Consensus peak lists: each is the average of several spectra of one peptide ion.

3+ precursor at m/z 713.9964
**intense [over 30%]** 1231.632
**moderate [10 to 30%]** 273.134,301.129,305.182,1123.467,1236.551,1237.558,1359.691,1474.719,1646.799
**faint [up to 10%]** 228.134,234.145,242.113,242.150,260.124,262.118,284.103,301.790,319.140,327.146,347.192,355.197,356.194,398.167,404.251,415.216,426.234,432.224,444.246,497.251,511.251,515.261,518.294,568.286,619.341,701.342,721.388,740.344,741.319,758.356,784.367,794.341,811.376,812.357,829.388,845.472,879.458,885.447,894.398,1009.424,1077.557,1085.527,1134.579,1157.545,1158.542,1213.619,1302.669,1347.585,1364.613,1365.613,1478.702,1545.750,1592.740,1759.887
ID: NWLTADGAPGPT[+79.9663]GTGGFIAEK, probability 65% or NWLT[+79.9663]ADGAPGPTGTGGFIAEK, probability 10% or NWLTADGAPGPTGT[+79.9663]GGFIAEK, probability 10%
Localization is not certain.
Species: Escherichia coli
Fragment annotation, taking the likeliest candidate: internal GGF = 262.118; a2 = 273.134; b2-NH3 = 284.103; b2 = 301.129; y3 = 347.192; b4-H2O = 497.251; b4 = 515.261; b5-H2O = 568.286; y7 = 721.388; b7-H2O = 740.344; b7-NH3 = 741.319; b7 = 758.356; b8-H2O = 811.376; b8-NH3 = 812.357; b8 = 829.388; y9 = 879.458; y11 = 1157.545; y11 isotope = 1158.542; y13-H3PO4 = 1213.619; y14-H2O = 1364.613; y14-NH3 = 1365.613

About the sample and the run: Sample from Escherichia coli. Fragmentation type: HCD.